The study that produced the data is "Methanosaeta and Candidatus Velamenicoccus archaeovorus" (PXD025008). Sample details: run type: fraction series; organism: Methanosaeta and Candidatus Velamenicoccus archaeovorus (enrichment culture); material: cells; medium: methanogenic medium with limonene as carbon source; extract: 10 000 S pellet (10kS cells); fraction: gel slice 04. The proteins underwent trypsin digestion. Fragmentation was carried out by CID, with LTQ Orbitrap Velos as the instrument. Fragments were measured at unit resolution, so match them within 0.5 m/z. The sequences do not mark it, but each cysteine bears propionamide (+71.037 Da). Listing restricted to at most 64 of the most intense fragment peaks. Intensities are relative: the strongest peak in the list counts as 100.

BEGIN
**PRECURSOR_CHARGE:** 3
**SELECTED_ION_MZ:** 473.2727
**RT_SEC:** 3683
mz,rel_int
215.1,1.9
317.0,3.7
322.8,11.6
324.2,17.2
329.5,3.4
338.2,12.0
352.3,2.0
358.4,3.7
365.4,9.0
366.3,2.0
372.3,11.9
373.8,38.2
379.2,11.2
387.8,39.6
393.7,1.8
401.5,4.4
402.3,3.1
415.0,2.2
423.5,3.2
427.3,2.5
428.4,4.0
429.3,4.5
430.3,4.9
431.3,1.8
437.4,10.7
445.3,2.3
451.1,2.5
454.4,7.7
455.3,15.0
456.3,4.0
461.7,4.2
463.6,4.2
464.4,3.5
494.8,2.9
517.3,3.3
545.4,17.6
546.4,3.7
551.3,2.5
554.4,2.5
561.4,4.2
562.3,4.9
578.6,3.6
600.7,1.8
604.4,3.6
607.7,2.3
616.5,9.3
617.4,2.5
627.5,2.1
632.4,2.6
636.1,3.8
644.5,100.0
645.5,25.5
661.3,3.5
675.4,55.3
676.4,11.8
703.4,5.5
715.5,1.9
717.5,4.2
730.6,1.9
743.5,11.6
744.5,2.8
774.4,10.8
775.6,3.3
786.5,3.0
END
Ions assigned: {"y6++": 322.8, "b6++": 338.2, "y7++": 372.3, "b7++": 387.8, "b8++": 437.4, "y5": 545.4, "y5 13C": 546.4, "b5": 562.3, "y6": 644.5, "y6 13C": 645.5, "b6": 675.4, "b6 13C": 676.4, "y7": 743.5, "y7 13C": 744.5, "b7": 774.4, "b7 13C": 775.6}
Assignment: FDKGNIVVDLLGK (confidence 0.99)
Precursor error: -1.0 ppm
Matched intensity: 59%
Observed mass: 1416.796 Da
Order not shown by the fragments: F1-N5, D9-K13